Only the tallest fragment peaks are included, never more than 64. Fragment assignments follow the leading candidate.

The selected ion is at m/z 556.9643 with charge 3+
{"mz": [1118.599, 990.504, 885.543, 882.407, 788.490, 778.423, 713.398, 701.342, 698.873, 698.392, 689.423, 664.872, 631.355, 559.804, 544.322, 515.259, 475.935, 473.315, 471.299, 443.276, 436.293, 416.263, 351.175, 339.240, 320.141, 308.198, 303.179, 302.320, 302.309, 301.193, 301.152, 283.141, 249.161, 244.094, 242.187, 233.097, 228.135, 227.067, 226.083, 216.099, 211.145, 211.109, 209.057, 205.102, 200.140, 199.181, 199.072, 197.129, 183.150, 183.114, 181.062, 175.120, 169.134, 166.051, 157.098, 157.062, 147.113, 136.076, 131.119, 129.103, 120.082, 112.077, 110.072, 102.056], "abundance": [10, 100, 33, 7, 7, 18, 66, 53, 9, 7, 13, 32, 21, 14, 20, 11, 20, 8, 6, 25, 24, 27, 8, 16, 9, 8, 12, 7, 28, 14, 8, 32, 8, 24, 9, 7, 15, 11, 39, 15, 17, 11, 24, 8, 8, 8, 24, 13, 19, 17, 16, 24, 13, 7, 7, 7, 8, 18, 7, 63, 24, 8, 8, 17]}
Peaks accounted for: {"175.12": "y1", "303.18": "y2", "416.26": "y3", "544.32": "y4", "631.36": "y5", "778.42": "y6", "990.50": "y8", "1118.60": "y9", "559.80": "y9 2+", "664.87": "y11 2+", "713.40": "y12 2+", "475.94": "y12 3+", "244.09": "b2", "226.08": "b2-H2O", "227.07": "b2-NH3", "102.06": "a1", "216.10": "a2", "183.15": "int(PL-CO)", "211.15": "int(PL)", "242.19": "int(LK)", "308.20": "int(PPL)", "339.24": "int(PLK)", "436.29": "int(PPLK)", "698.39": "int(PLKPDF)", "120.08": "F immonium"}
Peptide: ENPPLKPDFSQLQR [0.99]
PTMs: none
Calculated monoisotopic mass: 1667.8631 Da
Share of listed intensity explained: 51%
Bond coverage: 10 of 13
Organism: Bos taurus
Observed mass: 1667.871 Da
Order not shown by the fragments: E1-N2, P4-L5, P7-D8

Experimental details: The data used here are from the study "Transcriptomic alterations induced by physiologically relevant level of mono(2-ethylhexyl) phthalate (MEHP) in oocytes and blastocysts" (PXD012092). Derived from Bos taurus. The sample: material: in vitro matured oocytes (pool of 200). Cleaved with trypsin. Mass spectrometer: Q Exactive.